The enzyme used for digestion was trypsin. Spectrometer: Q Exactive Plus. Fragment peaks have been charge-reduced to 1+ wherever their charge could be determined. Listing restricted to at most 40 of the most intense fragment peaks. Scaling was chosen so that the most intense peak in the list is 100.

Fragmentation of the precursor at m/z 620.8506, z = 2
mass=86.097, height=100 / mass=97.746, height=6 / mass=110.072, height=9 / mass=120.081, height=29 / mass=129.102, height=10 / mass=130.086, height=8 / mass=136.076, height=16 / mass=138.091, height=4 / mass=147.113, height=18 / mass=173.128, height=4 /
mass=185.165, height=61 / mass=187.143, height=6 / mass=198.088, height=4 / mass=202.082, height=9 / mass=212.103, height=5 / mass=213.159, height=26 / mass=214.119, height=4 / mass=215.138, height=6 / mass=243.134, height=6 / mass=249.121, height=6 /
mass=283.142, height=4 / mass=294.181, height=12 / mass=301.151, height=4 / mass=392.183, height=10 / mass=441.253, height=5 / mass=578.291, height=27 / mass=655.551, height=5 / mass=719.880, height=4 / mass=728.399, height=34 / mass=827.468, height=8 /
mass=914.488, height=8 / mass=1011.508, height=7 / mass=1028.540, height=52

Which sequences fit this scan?
LVNSVSSLFFK - very strong, 99%

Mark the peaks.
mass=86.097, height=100 [imm L/I] / mass=97.746, height=6 [?] / mass=110.072, height=9 [?] / mass=120.081, height=29 [imm F] / mass=129.102, height=10 [y(1)-H2O] / mass=130.086, height=8 [y(1)-NH3] / mass=136.076, height=16 [?] / mass=138.091, height=4 [?] / mass=147.113, height=18 [y(1)] / mass=173.128, height=4 [?] /
mass=185.165, height=61 [a(2)] / mass=187.143, height=6 [?] / mass=198.088, height=4 [?] / mass=202.082, height=9 [int NS] / mass=212.103, height=5 [?] / mass=213.159, height=26 [b(2)] / mass=214.119, height=4 [int VN] / mass=215.138, height=6 [?] / mass=243.134, height=6 [?] / mass=249.121, height=6 [?] /
mass=283.142, height=4 [int VNS-H2O] / mass=294.181, height=12 [y(2)] / mass=301.151, height=4 [int VNS] / mass=392.183, height=10 [?] / mass=441.253, height=5 [y(3)] / mass=578.291, height=27 [?] / mass=655.551, height=5 [?] / mass=719.880, height=4 [?] / mass=728.399, height=34 [y(6)] / mass=827.468, height=8 [y(7)] /
mass=914.488, height=8 [y(8)] / mass=1011.508, height=7 [y(9)-NH3] / mass=1028.540, height=52 [y(9)]

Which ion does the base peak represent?
The peak at m/z 86.097 is imm L/I: the immonium ion of leucine or isoleucine.